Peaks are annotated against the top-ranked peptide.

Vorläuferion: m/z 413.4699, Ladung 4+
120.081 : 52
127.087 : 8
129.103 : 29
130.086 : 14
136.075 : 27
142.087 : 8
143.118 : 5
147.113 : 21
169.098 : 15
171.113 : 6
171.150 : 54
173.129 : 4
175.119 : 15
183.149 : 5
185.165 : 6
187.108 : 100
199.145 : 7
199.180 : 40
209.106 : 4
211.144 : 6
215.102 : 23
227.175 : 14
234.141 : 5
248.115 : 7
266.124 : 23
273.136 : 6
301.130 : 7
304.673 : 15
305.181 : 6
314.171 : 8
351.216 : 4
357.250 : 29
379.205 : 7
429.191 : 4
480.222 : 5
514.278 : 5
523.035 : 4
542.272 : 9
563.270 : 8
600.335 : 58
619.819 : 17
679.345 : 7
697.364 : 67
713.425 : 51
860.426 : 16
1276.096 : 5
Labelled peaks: 147.113 y1; 305.181 y3; 697.364 y7; 860.426 y8; 563.270 y11^2; 619.819 y12^2; 199.145 b2; 314.171 b3; 129.103 y1-H2O; 130.086 y1-NH3; 679.345 y7-H2O; 171.150 a2; 266.124 internal GAH; 429.191 internal GAHY; 480.222 internal PGTHS; 136.075 imm(Y)
Top hit: VVDVIGAHYPGTHSAK (0.99)
Modifications: none | Molecular formula: C74H115N21O22 | Calculated monoisotopic mass: 1649.8526 Da | Intensity explained: 38% | Cleavages seen: 8 of 15 | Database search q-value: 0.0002 | Measured neutral mass: 1649.850 Da

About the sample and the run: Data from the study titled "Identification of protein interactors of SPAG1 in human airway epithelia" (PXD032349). This one is from Homo sapiens. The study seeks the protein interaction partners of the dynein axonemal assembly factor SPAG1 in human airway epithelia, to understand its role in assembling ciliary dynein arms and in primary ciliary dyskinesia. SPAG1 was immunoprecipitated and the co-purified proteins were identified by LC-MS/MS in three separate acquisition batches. Proteins were digested with trypsin. Acquisition details: instrument Q Exactive HF, fragmentation HCD.